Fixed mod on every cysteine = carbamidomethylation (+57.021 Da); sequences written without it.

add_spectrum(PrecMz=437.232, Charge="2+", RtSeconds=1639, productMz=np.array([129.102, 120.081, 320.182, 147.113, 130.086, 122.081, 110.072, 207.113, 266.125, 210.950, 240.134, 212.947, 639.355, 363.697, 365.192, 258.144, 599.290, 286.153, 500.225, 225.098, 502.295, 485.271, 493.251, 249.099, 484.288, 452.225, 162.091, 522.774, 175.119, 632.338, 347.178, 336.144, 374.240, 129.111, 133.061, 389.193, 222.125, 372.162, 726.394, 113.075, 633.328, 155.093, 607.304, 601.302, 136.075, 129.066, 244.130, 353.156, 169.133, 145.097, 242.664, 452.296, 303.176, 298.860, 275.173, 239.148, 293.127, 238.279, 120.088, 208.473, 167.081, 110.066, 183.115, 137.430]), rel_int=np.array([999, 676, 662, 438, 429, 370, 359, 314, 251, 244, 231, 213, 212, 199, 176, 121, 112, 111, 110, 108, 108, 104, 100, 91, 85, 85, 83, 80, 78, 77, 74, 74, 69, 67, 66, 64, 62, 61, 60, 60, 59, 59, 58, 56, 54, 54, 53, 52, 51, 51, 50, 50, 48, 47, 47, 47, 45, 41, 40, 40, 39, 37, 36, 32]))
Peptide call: FSHQVQK (99%)
Mods: none | Bonds covered: 6 of 6 | Measured neutral mass: 872.449 Da | Order not shown by the fragments: none
Marked peaks: 110.072 (H immonium); 120.081 (F immonium); 129.102 (y1-H2O); 130.086 (y1-NH3); 147.113 (y1); 207.113 (a2); 225.098 (int. SH); 258.144 (y2-NH3); 266.125 (int. HQ); 275.173 (y2); 320.182 (y5²⁺); 353.156 (int. SHQ); 363.697 (y6²⁺); 365.192 (int. HQV); 372.162 (b3); 374.240 (y3); 452.225 (int. SHQV); 484.288 (y4-H2O); 485.271 (y4-NH3); 493.251 (int. HQVQ); 500.225 (b4); 502.295 (y4); 599.290 (b5); 639.355 (y5); 726.394 (y6)

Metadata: The origin of the sample is Homo sapiens. Acquired with HCD fragmentation.